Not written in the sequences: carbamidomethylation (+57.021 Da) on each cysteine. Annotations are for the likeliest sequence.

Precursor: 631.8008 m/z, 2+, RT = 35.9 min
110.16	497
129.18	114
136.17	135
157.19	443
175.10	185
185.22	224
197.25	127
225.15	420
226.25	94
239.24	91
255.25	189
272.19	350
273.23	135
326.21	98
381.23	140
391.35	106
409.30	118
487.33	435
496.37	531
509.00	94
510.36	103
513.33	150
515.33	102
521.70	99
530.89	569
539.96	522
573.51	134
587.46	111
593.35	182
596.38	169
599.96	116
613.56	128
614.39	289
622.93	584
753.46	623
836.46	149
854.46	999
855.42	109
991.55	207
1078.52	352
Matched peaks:
m/z 175.10: y1 +R
m/z 593.35: y5
m/z 753.46: y6 +C
m/z 854.46: y7 +T
m/z 1078.52: y9 +SH
m/z 539.96: y9++
m/z 596.38: y10++ +L
m/z 185.22: b2 +AL
m/z 409.30: b4 +SH
m/z 510.36: b5 +T
m/z 255.25: y2-NH3
m/z 836.46: y7-H2O
m/z 530.89: y9-H2O++
m/z 587.46: y10-H2O++
m/z 391.35: b4-H2O
m/z 381.23: a4
m/z 157.19: a2 or y1-H2O
m/z 272.19: y2 or b3
m/z 496.37: y8++ or b9++
m/z 991.55: y8 or b9
m/z 622.93: p-H2O++
m/z 110.16: imm(H)
m/z 855.42: y7 iso1
Possible identities:
#1 ALSHTCSSFPR [confident]
Mods: only the fixed ones | Backbone bonds with an ion: 6 of 10 | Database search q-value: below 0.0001 | Stretches of unproven order: S3-H4, S7-P10

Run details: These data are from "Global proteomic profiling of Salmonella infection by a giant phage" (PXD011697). Species: Salmonella phage SPN3US. Sample conditions: material: cells; medium: M9CA medium with glucose. enzyme=trypsin. Analysis was carried out on Orbitrap Fusion Lumos. Fragments were measured at unit resolution, so match them within 0.5 m/z.